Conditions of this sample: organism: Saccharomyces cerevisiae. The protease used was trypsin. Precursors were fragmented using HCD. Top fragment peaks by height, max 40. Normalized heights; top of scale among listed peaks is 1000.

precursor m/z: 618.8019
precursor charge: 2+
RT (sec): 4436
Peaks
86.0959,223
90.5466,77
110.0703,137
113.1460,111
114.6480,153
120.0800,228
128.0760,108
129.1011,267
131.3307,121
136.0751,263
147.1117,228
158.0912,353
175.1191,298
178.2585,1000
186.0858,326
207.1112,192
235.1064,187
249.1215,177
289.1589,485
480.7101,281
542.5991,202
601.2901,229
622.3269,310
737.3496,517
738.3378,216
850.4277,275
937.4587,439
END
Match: NANSLDSFNVR
Certainty: 99%
Molecular formula: C51H81N17O19
Calculated mass: 1235.5895 Da
Explained intensity: 45%
Bond coverage: 6 of 10
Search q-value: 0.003
Observed mass: 1235.589 Da
Specificity: one end was not made by the enzyme
Fragment ions: 86.0959: imm(L/I), 120.0800: imm(F), 158.0912: a2, 175.1191: y1, 186.0858: b2, 207.1112: SF-CO internal, 235.1064: SF internal, 622.3269: y5, 737.3496: y6, 850.4277: y7, 937.4587: y8